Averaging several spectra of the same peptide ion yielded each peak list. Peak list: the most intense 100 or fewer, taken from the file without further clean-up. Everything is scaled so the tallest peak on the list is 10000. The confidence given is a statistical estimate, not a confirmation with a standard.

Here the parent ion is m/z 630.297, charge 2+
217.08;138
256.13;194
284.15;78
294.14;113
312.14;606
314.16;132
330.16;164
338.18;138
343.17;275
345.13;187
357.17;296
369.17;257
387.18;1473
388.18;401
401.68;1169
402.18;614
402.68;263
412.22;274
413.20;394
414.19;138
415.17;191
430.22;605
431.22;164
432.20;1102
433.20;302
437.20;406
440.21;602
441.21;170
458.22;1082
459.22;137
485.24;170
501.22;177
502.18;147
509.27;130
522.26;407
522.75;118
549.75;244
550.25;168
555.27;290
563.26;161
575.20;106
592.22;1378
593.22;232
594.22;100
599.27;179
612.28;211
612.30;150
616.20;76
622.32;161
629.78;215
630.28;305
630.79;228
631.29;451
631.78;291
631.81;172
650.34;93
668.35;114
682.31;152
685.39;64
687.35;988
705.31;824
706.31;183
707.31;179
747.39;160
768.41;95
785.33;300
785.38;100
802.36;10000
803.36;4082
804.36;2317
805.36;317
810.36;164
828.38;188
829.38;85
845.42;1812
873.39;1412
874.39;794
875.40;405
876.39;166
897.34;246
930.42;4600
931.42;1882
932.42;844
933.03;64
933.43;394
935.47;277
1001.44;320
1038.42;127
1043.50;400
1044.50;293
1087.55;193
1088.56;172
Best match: DTLGAPLC(+57.02)PC(+57.02)R, probability 99%
Modified residues: carbamidomethylation on C8 and carbamidomethylation on C10 | Theoretical neutral mass: 1258.5798 Da | Share of listed intensity explained: 79% | Backbone bonds with an ion: 7 of 10 | Protein: Ferredoxin-thioredoxin reductase catalytic chain, chloroplastic (FTRC, P41347) | Residues: 84-94 | Order taken from the database: D1-T2, P9-R11
Ions assigned: {"217.08": "b2", "330.16": "b3", "369.17": "b4-H2O", "387.18": "b4", "388.18": "b4 iso1", "401.68": "y6++", "402.18": "y6++ iso1", "415.17": "y3-NH3", "430.22": "a5", "431.22": "a5 iso1", "432.20": "y3", "433.20": "y3 iso1", "437.20": "y7++", "440.21": "b5-H2O", "441.21": "b5-H2O iso1", "458.22": "b5", "459.22": "b5 iso1", "522.26": "y9++", "522.75": "y9++ iso1", "555.27": "b6", "575.20": "y4-NH3", "592.22": "y4", "593.22": "y4 iso1", "594.22": "y4 iso2", "630.28": "parent++", "630.79": "parent++ iso1", "650.34": "b7-H2O", "668.35": "b7", "705.31": "y5", "706.31": "y5 iso1", "785.33": "y6-NH3", "802.36": "y6", "803.36": "y6 iso1", "804.36": "y6 iso2", "805.36": "y6 iso3", "810.36": "b8-H2O", "828.38": "b8", "829.38": "b8 iso1", "873.39": "y7", "874.39": "y7 iso1", "875.40": "y7 iso2", "876.39": "y7 iso3", "930.42": "y8", "931.42": "y8 iso1", "932.42": "y8 iso2", "933.43": "y8 iso3", "1043.50": "y9", "1044.50": "y9 iso1"}

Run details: Source organism: Zea mays. Fragmentation method: CID.